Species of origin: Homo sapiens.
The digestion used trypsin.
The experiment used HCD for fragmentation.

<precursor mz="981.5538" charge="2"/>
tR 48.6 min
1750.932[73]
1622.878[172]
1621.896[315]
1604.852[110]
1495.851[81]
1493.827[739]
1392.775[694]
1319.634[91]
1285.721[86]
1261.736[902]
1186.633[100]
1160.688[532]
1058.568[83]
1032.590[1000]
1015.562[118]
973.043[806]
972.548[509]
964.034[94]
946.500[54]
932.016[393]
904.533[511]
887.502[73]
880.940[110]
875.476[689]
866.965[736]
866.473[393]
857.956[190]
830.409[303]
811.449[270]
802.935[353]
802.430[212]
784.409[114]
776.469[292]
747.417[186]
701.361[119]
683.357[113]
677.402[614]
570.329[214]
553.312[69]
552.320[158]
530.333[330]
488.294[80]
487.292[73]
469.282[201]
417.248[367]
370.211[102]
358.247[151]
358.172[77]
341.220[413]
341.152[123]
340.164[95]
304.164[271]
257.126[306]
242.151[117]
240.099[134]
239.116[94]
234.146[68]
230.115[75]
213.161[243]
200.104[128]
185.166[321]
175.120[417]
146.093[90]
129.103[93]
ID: VLQQTMTKQQVFLLER, probability 99%
Modified residues: none | Formula: C87H148N24O25S | Calculated mass: 1961.0768 Da | Protein: Mitochondrial genome maintenance exonuclease 1 (MGME1, Q9BQP7) | Residues: 136-151 | Taxon: Homo sapiens | Stretches of unproven order: none
Assigned peaks:
  175.120 y(1)
  185.166 a(2)
  213.161 b(2)
  230.115 internal QT
  242.151 internal LQ
  257.126 internal QQ
  304.164 y(2)
  340.164 internal QQT-H2O
  341.220 b(3)
  358.172 internal QQT
  370.211 internal LQQ
  417.248 y(3)
  469.282 b(4)
  488.294 internal QVFL
  530.333 y(4)
  552.320 b(5)-H2O
  570.329 b(5)
  677.402 y(5)
  683.357 b(6)-H2O
  747.417 y(12)(2+)
  776.469 y(6)
  784.409 b(7)-H2O
  802.935 y(13)-NH3(2+)
  811.449 y(13)(2+)
  866.473 y(14)-H2O(2+)
  866.965 y(14)-NH3(2+)
  875.476 y(14)(2+)
  887.502 y(7)-NH3
  904.533 y(7)
  932.016 y(15)(2+)
  972.548 precursor-H2O(2+)
  973.043 precursor-NH3(2+)
  1015.562 y(8)-NH3
  1032.590 y(8)
  1058.568 b(9)
  1160.688 y(9)
  1186.633 b(10)
  1261.736 y(10)
  1392.775 y(11)
  1493.827 y(12)
  1604.852 y(13)-NH3
  1621.896 y(13)